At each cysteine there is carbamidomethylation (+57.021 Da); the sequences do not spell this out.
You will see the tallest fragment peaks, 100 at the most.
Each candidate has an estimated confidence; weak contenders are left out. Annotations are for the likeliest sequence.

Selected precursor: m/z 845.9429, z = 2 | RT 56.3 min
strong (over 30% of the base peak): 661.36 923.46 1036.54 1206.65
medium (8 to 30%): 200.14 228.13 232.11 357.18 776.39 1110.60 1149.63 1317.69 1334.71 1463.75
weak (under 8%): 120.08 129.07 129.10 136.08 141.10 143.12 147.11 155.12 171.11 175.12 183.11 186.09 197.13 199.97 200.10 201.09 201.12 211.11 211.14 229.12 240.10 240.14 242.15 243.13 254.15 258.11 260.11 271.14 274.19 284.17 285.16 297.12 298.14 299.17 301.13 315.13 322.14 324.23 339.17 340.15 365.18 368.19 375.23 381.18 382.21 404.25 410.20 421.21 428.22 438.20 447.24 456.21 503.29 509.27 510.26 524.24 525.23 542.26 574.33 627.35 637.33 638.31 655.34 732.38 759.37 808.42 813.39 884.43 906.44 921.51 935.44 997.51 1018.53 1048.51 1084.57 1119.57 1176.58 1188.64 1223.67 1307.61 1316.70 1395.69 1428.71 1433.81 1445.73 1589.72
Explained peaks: 175.12 = y1 +R, 274.19 = y2 +V, 375.23 = y3 +T, 503.29 = y4 +Q, 574.33 = y5 +A, 661.36 = y6 +S, 776.39 = y7 +D, 923.46 = y8 +F, 1036.54 = y9 +I, 1149.63 = y10 +I, 1206.65 = y11 +G, 1334.71 = y12 +Q, 1463.75 = y13 +E, 732.38 = y13 2+, 228.13 = b2 +NL, 357.18 = b3 +E, 542.26 = b5 +QG, 655.34 = b6 +I, 759.37 = y7-NH3, 906.44 = y8-NH3, 1018.53 = y9-H2O, 510.26 = y9-NH3 2+, 1188.64 = y11-H2O, 1316.70 = y12-H2O, 1317.69 = y12-NH3, 1445.73 = y13-H2O, 211.11 = b2-NH3, 339.17 = b3-H2O, 340.15 = b3-NH3, 524.24 = b5-H2O, 525.23 = b5-NH3, 637.33 = b6-H2O, 638.31 = b6-NH3, 200.14 = a2, 627.35 = a6, 143.12 = int. GI-CO, 171.11 = int. GI, 183.11 = int. TV-H2O, 186.09 = int. QG, 200.10 = int. AQ, 201.12 = int. TV, 240.10 = int. EQ-H2O, 243.13 = int. LE, 258.11 = int. EQ, 297.12 = int. EQG-H2O, 299.17 = int. QGI, 315.13 = int. EQG, 428.22 = int. LEQG, 120.08 = imm. F
Candidate: NLEQGIIFDSAQTVR
P(correct): 99%
Modified residues: none | Molecular formula: C73H119N21O25 | Monoisotopic mass: 1689.8686 Da | Matched intensity: 78% | Backbone bonds with an ion: 13 of 14 | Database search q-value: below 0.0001 | Residues whose order the peaks leave open: N1-L2

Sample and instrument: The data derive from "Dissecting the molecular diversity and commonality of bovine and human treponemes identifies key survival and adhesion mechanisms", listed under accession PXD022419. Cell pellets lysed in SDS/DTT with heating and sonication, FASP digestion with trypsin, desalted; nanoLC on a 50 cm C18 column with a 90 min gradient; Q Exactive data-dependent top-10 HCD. Experimental condition: organism: Treponema phagedenis; material: cell pellet. Digestion of the proteins employed trypsin. For these measurements the instrument was Q Exactive.